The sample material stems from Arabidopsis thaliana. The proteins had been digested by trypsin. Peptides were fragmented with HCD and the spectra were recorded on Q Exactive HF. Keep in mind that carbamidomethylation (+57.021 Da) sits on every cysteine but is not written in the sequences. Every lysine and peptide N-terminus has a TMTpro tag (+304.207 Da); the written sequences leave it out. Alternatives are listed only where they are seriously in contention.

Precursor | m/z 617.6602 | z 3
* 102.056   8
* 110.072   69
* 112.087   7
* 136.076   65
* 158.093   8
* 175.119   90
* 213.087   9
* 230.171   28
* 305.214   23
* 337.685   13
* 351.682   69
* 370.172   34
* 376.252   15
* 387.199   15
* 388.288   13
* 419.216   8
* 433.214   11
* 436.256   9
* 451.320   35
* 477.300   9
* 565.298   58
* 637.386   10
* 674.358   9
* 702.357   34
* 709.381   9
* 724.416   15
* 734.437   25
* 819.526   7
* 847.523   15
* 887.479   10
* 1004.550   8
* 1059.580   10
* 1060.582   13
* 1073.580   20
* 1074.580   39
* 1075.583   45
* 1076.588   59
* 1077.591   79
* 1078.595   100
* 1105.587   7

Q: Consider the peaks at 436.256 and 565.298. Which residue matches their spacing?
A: gap=129.042; residue=glutamate (E); residue mass=129.043

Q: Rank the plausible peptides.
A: MEHYVYSGEK (0.99)

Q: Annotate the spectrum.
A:
immonium E: 102.056
immonium H: 110.072
immonium Y: 136.076
tag ion: 305.214
b3++: 351.682
b4++: 433.214
b1: 436.256
y1: 451.320
b2: 565.298
y3: 637.386
a3: 674.358
b3: 702.357
y4: 724.416
y5: 887.479

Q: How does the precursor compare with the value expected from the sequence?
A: m/z (calc) = 617.6583; error = +3.1 ppm.

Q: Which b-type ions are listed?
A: b1, b2, b3 and b4.

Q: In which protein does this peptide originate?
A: GAG1At protein (AN1_LOCUS1733, A0A654EFE4), residues 24 to 33 (other genes whose proteins hold it: 4).